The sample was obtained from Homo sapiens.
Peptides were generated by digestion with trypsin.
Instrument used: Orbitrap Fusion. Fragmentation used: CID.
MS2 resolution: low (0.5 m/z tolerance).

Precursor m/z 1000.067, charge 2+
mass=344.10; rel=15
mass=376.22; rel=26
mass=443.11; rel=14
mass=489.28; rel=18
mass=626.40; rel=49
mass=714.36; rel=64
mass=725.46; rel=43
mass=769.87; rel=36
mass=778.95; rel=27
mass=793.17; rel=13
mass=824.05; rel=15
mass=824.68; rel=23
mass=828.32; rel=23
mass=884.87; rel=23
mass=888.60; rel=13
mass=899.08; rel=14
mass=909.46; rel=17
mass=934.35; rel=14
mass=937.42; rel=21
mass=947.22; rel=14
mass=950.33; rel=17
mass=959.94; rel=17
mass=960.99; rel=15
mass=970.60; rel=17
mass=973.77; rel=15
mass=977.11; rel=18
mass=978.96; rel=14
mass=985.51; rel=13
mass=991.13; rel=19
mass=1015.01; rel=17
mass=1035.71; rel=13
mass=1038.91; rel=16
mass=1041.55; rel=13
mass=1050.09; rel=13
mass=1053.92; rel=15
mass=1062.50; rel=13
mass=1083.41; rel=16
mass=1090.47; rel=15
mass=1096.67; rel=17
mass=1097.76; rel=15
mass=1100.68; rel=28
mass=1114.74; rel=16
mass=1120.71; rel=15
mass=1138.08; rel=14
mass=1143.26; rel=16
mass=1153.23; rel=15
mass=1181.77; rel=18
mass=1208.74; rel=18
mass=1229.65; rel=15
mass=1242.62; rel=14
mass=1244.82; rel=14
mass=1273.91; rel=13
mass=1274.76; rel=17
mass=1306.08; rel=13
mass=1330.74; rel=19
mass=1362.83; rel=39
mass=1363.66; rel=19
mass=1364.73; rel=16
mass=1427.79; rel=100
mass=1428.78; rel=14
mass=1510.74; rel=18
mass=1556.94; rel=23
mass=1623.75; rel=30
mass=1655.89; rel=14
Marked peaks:
m/z 376.22: y1
m/z 489.28: y2
m/z 626.40: y3
m/z 725.46: y4
m/z 1100.68: y7
m/z 1229.65: y8
m/z 1330.74: y9
m/z 1427.79: y10
m/z 714.36: y10(2+)
m/z 1556.94: y11
m/z 778.95: y11(2+)
m/z 1655.89: y12
m/z 344.10: b3
m/z 443.11: b4
m/z 1062.50: b9
m/z 1274.76: b11
m/z 1510.74: b13
m/z 1623.75: b14
m/z 769.87: y11-18(2+)
m/z 991.13: prec-18(2+)
m/z 1428.78: y10 iso1
Possible identities: {"TELVEPTEYLVVHLK[TMT6plex]": "confident, 99%"}
Monoisotopic mass: 1998.1240 Da; Intensity explained: 46%; Bond coverage: 11 of 14; Protein match: Aminopeptidase N (ANPEP, P15144); Location: 153-167; Protein's organism: Homo sapiens; Order not shown by the fragments: T1-L3, L10-V11